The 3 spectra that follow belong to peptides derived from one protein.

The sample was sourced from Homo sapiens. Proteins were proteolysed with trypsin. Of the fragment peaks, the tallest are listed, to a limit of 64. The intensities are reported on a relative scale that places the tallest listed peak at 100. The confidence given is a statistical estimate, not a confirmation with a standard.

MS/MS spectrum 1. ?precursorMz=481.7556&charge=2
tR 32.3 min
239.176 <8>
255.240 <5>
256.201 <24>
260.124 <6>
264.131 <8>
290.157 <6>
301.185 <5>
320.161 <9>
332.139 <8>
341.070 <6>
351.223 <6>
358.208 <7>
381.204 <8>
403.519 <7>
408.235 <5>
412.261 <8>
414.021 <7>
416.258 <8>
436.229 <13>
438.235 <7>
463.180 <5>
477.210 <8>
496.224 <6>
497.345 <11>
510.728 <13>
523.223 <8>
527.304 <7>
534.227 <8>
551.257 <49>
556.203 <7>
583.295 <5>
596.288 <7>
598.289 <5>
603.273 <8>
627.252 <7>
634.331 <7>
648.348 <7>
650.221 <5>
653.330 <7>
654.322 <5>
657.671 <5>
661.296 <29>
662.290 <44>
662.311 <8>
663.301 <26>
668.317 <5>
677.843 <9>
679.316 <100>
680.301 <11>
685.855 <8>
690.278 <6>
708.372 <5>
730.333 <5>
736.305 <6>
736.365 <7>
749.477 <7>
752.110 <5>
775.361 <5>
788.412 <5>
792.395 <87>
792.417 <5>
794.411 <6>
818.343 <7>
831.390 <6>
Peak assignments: y3 +FNR (436.229); y4 +D (551.257); y5 +Q (679.316); y6 +L (792.395); b3 +(+57.02)-LLQ (412.261); y4-NH3 (534.227); y5-H2O (661.296); y5-NH3 (662.290); a2 (256.201)
Candidates:
- (+57.02)-LLQDFNR, probability 0.85

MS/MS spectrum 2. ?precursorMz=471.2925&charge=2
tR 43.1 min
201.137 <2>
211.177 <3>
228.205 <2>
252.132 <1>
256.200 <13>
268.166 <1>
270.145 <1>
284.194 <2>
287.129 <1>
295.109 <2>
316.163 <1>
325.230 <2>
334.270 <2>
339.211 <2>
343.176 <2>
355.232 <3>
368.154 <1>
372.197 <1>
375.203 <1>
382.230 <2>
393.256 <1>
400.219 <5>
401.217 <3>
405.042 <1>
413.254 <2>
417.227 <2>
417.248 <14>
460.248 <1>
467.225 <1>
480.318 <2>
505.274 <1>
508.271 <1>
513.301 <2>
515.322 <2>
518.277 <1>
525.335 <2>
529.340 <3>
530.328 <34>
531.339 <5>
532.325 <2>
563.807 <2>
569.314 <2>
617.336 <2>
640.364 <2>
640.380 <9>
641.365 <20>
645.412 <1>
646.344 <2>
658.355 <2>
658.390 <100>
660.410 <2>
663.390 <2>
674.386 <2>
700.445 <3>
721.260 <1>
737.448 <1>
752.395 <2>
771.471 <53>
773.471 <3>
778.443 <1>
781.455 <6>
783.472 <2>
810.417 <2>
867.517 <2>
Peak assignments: y3 +IER (417.248); y4 +I (530.328); y5 +Q (658.390); y6 +L (771.471); b2 +(+57.02)-LL (284.194); b4 +QI (525.335); y3-NH3 (400.219); y4-NH3 (513.301); y5-H2O (640.380); y5-NH3 (641.365); a2 (256.200); int. LQI (355.232)
Candidates:
- (+57.02)-LLQIIER, probability 0.85

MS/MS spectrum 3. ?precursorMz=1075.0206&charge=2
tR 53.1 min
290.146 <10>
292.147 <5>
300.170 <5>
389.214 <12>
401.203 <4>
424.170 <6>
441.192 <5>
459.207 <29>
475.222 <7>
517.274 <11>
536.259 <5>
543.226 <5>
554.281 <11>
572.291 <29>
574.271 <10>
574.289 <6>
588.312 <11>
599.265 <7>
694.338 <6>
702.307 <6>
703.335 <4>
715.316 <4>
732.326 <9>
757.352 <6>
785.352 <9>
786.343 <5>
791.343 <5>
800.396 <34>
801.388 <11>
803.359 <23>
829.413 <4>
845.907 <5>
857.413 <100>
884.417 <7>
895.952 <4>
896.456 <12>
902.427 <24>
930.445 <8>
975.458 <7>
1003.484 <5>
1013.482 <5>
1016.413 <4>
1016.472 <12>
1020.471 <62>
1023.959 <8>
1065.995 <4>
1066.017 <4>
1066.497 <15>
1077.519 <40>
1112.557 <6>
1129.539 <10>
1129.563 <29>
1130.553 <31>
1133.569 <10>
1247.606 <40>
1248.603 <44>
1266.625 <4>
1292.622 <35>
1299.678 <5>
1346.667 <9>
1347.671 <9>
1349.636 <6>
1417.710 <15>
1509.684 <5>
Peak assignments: y2 +DR (290.146); y3 +V (389.214); y4 +Q (517.274); y5 +A (588.312); y6 +D (703.335); y7 +P (800.396); y8 +G (857.413); y9 +Y (1020.471); y10 +L (1133.569); y11 +N (1247.606); y12 +V (1346.667); y13 +A (1417.710); y15++ +LC(+57.02) (845.907); b4 (459.207); b5 +L (572.291); b6 +C(+57.02) (732.326); b7 +A (803.359); b8 +V (902.427); b9 +N (1016.472); b10 +L (1129.563); b11 +Y (1292.622); b12 +G (1349.636); b4-H2O (441.192); b5-H2O (554.281); b7-H2O (785.352); b8-H2O (884.417); prec-H2O++ (1066.017); prec-NH3++ (1066.497); y11 M+1 (1248.603); y12 M+1 (1347.671)
Candidates:
- SIEELC(+57.02)AVNLYGPDAQVDR, probability 0.99

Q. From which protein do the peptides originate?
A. DNA-dependent protein kinase catalytic subunit (PRKDC, P78527).